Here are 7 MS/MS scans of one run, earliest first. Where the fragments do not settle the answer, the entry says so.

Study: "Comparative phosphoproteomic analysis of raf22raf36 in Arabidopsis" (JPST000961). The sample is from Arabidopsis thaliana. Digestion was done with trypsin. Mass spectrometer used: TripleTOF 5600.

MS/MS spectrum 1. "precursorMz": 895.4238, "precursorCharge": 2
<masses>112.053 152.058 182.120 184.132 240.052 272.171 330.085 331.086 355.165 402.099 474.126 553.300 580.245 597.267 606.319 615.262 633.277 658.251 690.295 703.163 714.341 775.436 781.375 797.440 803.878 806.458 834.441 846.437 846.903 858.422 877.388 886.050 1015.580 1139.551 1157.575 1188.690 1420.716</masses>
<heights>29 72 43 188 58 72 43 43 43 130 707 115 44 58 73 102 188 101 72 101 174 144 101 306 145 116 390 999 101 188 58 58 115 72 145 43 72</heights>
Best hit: LDAPRPTT[+79.9663]PKPPS[+79.9663]PR - favoured / LDAPRPT[+79.9663]TPKPPS[+79.9663]PR - outside chance
The doubt is over which residue is modified.
Annotation under the best match: y2 = 272.171 | b5 = 553.300 | y5-H2O = 615.262 | y5 = 633.277 | y13++ = 781.375 | b8-H3PO4 = 834.441 | parent-H3PO4++ = 846.437 | y7 = 858.422 | b10-H2O = 1139.551 | b10 = 1157.575 | b13-H3PO4 = 1420.716

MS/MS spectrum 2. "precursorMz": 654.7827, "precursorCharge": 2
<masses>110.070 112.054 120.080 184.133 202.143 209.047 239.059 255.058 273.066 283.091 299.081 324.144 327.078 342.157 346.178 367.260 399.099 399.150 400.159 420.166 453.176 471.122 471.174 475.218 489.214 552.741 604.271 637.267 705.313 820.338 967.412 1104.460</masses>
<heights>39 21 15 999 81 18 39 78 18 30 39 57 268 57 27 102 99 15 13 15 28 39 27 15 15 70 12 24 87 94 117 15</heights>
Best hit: GFHFDTEEGNR - secure
Order taken from the database: G1-F2, G9-R11
Annotation: immonium H = 110.070 | immonium F = 120.080 | b3-H2O = 324.144 | b3 = 342.157 | y3 = 346.178 | int HFD = 400.159 | y4 = 475.218 | y9++ = 552.741 | y5 = 604.271 | y6 = 705.313 | y7 = 820.338 | y8 = 967.412 | y9 = 1104.460

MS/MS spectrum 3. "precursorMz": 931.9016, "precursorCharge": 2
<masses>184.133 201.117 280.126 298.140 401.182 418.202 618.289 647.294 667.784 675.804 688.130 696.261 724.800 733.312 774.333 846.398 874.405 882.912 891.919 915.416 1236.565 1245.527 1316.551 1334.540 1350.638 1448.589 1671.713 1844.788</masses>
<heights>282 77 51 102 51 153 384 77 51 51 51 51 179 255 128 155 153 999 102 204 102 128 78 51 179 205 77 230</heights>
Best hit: DLSVGGPSHS[+79.9663]LDAENER - probable / DLSVGGPS[+79.9663]HSLDAENER - outside chance
The doubt is over which residue is modified.
Order taken from the database: L2-S3, P7-S10, N15-R17
Annotation under the best match: b3-H2O = 298.140 | y3-NH3 = 401.182 | y3 = 418.202 | y5 = 618.289 | y12-H3PO4++ = 647.294 | y11++ = 667.784 | y13-H3PO4++ = 675.804 | y13++ = 724.800 | y6 = 733.312 | y14++ = 774.333 | y7 = 846.398 | y16++ = 874.405 | parent-H3PO4++ = 882.912 | y8-H3PO4 = 915.416 | y11-H3PO4 = 1236.565 | b12 = 1245.527 | b13 = 1316.551 | y11 = 1334.540 | y13 = 1448.589

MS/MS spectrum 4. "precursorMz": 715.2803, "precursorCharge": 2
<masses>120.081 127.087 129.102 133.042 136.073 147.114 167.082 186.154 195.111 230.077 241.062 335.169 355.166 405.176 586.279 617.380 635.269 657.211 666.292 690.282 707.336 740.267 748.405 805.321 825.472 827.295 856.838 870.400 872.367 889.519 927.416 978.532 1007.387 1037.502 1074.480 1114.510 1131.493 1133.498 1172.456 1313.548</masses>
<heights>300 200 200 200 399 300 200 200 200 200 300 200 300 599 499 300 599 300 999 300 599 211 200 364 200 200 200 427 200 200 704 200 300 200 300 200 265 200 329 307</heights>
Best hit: C[+57.0215]PFGYDSQT[+79.9663]FK - favoured / C[+57.0215]PFGYDS[+79.9663]QTFK - outside chance
The doubt is over which residue is modified.
Annotation under the best match: immonium F = 120.081 | y1-H2O = 129.102 | a1 = 133.042 | immonium Y = 136.073 | y1 = 147.114 | y10-H3PO4++ = 586.279 | y10++ = 635.269 | parent-H3PO4++ = 666.292 | y5 = 690.282 | y6-H3PO4 = 707.336 | b6 = 740.267 | y6 = 805.321 | b7 = 827.295 | y7-H3PO4 = 870.400 | y8-H3PO4 = 927.416 | y8-H2O = 1007.387 | y9-H3PO4 = 1074.480 | y9 = 1172.456

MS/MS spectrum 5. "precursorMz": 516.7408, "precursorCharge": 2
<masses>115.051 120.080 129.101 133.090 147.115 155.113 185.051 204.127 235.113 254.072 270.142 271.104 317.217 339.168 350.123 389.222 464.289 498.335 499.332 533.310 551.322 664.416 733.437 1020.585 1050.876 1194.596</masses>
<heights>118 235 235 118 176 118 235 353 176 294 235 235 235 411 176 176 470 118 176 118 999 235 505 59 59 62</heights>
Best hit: SNS[+79.9663]LSFLGK - favoured / S[+79.9663]NSLSFLGK - outside chance
The doubt is over which residue is modified.
Annotation under the best match: immonium F = 120.080 | y1-H2O = 129.101 | y1 = 147.115 | b3-H3PO4 = 271.104 | y3 = 317.217 | y4 = 464.289 | y5-H2O = 533.310 | y5 = 551.322 | y6 = 664.416 | y7-H3PO4 = 733.437

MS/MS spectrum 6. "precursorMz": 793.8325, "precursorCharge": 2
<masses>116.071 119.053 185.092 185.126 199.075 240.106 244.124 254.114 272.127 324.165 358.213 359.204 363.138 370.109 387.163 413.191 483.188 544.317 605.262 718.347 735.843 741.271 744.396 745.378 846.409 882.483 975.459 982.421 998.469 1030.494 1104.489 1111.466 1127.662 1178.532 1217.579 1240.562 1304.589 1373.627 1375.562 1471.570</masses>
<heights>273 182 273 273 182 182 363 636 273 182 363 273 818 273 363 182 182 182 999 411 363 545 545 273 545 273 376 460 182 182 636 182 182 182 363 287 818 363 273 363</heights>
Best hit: M[+15.9949]SQLELQEELSS[+79.9663]P - probable / M[+15.9949]SQLELQEELS[+79.9663]SP - outside chance
The doubt is over which residue is modified.
Order taken from the database: M1-Q3
Annotation under the best match: y1 = 116.071 | y2-H3PO4 = 185.092 | y3-H3PO4 = 272.127 | b3 = 363.138 | y3 = 370.109 | y4 = 483.188 | b5 = 605.262 | b6 = 718.347 | y6 = 741.271 | b7 = 846.409 | b8 = 975.459 | y8 = 982.421 | b9 = 1104.489 | y9 = 1111.466 | b10 = 1217.579 | b11 = 1304.589 | b12-H3PO4 = 1373.627

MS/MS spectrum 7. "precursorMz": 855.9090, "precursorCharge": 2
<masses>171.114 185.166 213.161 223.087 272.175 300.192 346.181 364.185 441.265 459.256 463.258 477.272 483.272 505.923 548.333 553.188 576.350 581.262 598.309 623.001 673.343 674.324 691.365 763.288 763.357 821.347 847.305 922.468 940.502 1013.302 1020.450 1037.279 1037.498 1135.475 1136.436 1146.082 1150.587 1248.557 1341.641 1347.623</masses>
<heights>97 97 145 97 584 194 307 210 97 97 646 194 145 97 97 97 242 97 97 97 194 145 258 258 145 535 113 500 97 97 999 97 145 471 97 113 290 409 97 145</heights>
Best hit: YSLVLDPNLDAGT[+79.9663]PR - probable
Order taken from the database: Y1-L3, P7-T13, P14-R15
Annotation: int LV-CO = 185.166 | int LV = 213.161 | y2 = 272.175 | int SLV = 300.192 | b3-H2O = 346.181 | b3 = 364.185 | b4 = 463.258 | y5-H3PO4 = 483.272 | b5 = 576.350 | b6-H2O = 673.343 | y12++ = 674.324 | b6 = 691.365 | y9-H3PO4 = 922.468 | y9 = 1020.450 | y10-H3PO4 = 1037.498 | y10 = 1135.475 | y11-H3PO4 = 1150.587 | y11 = 1248.557 | y12 = 1347.623